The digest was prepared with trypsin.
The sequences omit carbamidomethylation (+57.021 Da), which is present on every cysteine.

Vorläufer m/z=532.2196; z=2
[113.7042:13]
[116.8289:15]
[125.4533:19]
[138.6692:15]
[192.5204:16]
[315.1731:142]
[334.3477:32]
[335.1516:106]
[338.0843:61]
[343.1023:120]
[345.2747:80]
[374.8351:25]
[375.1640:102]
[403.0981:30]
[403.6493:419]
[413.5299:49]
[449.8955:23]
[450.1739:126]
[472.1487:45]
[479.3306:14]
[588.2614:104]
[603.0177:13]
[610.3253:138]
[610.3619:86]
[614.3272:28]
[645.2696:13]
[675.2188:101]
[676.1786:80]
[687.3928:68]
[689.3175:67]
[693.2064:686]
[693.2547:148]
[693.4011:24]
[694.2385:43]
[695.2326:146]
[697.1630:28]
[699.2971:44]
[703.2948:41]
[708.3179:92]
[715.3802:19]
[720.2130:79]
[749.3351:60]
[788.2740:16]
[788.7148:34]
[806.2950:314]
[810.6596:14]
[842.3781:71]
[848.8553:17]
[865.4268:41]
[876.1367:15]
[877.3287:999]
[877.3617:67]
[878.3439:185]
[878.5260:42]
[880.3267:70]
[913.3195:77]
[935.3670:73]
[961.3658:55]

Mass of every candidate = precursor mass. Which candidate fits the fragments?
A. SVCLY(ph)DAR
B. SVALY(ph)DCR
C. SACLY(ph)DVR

B fits best.

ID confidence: firm, 99%
Assignments: 335.1516 -> y2, 403.6493 -> y5(2+), 450.1739 -> y3, 472.1487 -> int. LY(ph)D, 676.1786 -> y4-NH3, 693.2064 -> y4, 788.2740 -> y5-H2O, 806.2950 -> y5, 877.3287 -> y6